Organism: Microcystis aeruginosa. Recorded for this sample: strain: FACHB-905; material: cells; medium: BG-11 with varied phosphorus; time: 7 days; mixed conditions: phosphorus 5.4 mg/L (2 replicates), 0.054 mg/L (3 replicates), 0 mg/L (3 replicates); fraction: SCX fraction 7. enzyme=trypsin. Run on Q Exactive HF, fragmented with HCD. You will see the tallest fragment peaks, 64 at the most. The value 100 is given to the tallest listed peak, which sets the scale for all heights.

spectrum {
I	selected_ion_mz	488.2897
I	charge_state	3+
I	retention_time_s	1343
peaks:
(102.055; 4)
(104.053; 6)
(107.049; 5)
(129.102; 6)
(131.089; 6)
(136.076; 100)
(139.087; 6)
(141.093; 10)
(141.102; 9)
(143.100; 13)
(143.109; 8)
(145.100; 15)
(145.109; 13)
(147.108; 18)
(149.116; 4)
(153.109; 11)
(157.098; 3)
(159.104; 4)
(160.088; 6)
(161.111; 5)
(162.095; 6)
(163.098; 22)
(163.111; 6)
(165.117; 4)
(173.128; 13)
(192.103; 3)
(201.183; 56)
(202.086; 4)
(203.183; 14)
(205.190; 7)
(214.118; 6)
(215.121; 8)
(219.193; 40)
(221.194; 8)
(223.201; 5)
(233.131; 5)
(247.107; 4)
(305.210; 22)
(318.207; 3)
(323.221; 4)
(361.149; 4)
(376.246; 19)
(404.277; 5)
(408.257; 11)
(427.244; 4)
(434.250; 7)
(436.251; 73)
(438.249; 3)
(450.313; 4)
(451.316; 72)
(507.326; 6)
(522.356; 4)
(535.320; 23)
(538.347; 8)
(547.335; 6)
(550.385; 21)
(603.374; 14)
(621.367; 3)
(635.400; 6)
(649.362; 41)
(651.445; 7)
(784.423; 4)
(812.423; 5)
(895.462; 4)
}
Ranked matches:
* [iTRAQ8plex]-MVNYTVK[iTRAQ8plex] (98%)
Chemical formula: C52[13C]14H111N15[15N]2O17S
Calculated mass: 1461.8475 Da
Mass error: -0.2 ppm
Bond coverage: 6 of 6
Protein's organism: Microcystis aeruginosa
Order not shown by the fragments: none
Annotation: 451.316 (y_1) | 550.385 (y_2) | 436.251 (b_1) | 535.320 (b_2) | 649.362 (b_3) | 812.423 (b_4) | 895.462 (b_5-18) | 408.257 (a_1) | 507.326 (a_2) | 621.367 (a_3) | 214.118 (VN internal) | 104.053 (M immonium) | 136.076 (Y immonium) | 305.210 (cleaved tag)